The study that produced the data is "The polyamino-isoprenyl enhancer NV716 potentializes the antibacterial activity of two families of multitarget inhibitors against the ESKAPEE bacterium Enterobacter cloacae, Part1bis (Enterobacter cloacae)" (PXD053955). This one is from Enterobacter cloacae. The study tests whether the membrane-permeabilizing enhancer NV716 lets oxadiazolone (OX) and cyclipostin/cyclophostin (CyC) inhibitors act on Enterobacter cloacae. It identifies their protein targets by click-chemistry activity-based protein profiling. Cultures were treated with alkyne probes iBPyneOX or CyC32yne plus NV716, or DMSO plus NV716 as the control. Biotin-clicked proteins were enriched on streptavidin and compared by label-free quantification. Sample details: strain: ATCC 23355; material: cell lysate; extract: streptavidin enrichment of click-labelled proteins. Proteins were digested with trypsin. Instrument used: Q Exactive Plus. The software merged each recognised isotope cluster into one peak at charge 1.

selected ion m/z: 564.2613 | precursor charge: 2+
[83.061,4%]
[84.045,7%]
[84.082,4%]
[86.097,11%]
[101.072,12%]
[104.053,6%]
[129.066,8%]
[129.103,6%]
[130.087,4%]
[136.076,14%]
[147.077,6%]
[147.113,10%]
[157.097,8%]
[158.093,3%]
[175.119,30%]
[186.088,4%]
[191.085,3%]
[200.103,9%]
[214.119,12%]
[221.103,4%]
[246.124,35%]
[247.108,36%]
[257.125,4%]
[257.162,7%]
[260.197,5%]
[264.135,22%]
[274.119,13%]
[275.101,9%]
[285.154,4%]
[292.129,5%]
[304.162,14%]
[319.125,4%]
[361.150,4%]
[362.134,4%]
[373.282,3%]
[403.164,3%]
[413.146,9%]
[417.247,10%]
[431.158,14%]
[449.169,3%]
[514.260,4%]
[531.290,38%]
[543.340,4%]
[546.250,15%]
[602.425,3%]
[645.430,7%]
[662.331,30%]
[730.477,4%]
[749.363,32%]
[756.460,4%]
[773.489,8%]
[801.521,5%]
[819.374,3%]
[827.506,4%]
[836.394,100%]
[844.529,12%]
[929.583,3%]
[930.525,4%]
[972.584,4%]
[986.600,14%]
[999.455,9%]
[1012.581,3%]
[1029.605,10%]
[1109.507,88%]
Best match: QYSSMNIER, 0.99
Elemental formula: C46H74N14O17S
Calculated monoisotopic mass: 1126.5077 Da
Order not fixed by the main ion series: none
Fragment matches: 84.045 = imm(E-H2O); 86.097 = imm(L/I); 101.072 = a1; 104.053 = imm(M); 136.076 = imm(Y); 158.093 = y1-NH3; 175.119 = y1; 264.135 = a2; 274.119 = b2-H2O; 275.101 = b2-NH3; 292.129 = b2; 304.162 = y2; 361.150 = b3-H2O; 362.134 = b3-NH3; 417.247 = y3; 449.169 = b4-NH3; 514.260 = y4-NH3; 531.290 = y4; 662.331 = y5; 749.363 = y6; 819.374 = y7-NH3; 836.394 = y7; 999.455 = y8